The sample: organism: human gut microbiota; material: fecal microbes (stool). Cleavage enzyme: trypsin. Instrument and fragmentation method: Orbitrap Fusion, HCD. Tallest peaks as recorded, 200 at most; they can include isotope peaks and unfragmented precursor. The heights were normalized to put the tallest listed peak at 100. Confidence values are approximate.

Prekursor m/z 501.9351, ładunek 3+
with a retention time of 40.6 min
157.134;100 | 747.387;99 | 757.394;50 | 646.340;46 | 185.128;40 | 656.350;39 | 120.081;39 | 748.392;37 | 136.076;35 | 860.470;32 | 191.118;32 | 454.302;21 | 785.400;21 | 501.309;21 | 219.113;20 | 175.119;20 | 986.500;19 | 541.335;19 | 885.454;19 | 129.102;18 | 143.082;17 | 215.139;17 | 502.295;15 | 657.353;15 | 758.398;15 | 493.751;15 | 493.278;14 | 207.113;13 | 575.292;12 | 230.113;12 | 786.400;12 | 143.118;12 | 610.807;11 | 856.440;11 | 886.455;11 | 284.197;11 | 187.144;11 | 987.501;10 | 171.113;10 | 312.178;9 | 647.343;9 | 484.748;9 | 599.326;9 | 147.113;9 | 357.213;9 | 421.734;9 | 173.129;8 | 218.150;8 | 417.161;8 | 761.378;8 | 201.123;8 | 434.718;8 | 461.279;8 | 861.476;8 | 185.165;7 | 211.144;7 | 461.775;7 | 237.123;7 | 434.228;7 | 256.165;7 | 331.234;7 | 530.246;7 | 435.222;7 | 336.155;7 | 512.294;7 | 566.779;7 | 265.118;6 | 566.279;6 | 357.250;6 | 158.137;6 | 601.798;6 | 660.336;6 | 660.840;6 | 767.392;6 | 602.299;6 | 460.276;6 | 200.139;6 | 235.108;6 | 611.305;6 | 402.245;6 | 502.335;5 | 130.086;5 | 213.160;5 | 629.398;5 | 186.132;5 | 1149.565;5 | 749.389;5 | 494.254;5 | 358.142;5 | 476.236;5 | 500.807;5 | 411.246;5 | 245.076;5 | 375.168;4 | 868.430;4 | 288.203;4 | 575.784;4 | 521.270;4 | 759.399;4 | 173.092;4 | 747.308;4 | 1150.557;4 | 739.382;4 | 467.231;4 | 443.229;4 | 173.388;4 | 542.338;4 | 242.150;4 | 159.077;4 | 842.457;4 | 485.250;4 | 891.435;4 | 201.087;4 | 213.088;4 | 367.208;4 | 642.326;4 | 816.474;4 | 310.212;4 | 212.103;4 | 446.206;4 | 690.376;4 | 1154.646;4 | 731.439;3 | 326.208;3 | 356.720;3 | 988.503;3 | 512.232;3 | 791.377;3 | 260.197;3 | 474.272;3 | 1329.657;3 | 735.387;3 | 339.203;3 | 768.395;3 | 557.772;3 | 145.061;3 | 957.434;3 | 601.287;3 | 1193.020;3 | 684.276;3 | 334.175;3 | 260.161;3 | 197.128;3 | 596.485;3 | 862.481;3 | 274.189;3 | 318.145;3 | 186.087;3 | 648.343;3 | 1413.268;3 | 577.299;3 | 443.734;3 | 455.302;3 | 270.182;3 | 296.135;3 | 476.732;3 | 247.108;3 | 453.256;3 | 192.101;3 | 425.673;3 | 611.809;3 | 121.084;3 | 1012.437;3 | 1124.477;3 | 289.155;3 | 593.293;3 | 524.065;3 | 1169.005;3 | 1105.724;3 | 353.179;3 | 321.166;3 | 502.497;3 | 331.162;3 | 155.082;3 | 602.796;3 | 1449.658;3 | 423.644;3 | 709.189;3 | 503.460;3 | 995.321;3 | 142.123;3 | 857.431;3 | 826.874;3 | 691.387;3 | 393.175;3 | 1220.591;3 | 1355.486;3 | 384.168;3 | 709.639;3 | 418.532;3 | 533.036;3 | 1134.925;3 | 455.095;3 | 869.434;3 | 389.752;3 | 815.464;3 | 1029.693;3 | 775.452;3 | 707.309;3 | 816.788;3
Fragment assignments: 136.076 [immonium Y] | 157.134 [a2] | 158.137 [a2 M+1] | 175.119 [y1] | 185.128 [b2] | 186.132 [b2 M+1] | 284.197 [b3] | 312.178 [y2] | 318.145 [internal AYT-18] | 331.162 [internal TQT] | 334.175 [internal VAY] | 336.155 [internal AYT] | 375.168 [internal YTQ-18] | 393.175 [internal YTQ] | 411.246 [y3] | 434.228 [y8-18(2+)] | 434.718 [y8-17(2+)] | 435.222 [internal VAYT] | 443.229 [y8(2+)] | 443.734 [y8(2+) M+1] | 484.748 [y9-18(2+)] | 485.250 [y9-18(2+) M+1] | 493.751 [y9(2+)] | 494.254 [y9(2+) M+1] | 512.294 [y4] | 566.279 [y10-18(2+)] | 566.779 [y10-18(2+) M+1] | 599.326 [y5] | 601.798 [y11-18(2+)] | 602.299 [y11-18(2+) M+1] | 602.796 [y11-18(2+) M+2] | 610.807 [y11(2+)] | 611.305 [y11(2+) M+1] | 611.809 [y11(2+) M+2] | 656.350 [y6] | 657.353 [y6 M+1] | 660.336 [y12(2+)] | 660.840 [y12(2+) M+1] | 739.382 [y7-18] | 757.394 [y7] | 758.398 [y7 M+1] | 759.399 [y7 M+2] | 868.430 [y8-17] | 869.434 [y8-17 M+1] | 885.454 [y8] | 886.455 [y8 M+1] | 986.500 [y9] | 987.501 [y9 M+1] | 988.503 [y9 M+2] | 1149.565 [y10] | 1220.591 [y11]
Suggested sequence: AIVAYTQTGSTVHR
Probability: 0.99
Competing matches: none
Theoretical neutral mass: 1502.7841 Da
Precursor error: -0.4 ppm
Explained intensity: 36%
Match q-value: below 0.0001
Observed mass: 1502.783 Da
Order not fixed by the main ion series: A1-I2
Probable co-eluting peptide: AALTADEIAK, 2+, precursor 501.78. Ions: 143.082 [b2] | 147.113 [y1] | 218.150 [y2] | 256.165 [b3] | 331.234 [y3] | 357.213 [b4] | 460.276 [y4] | 646.340 [y6] | 747.387 [y7] | 785.400 [b8] | 856.440 [b9] | 860.470 [y8]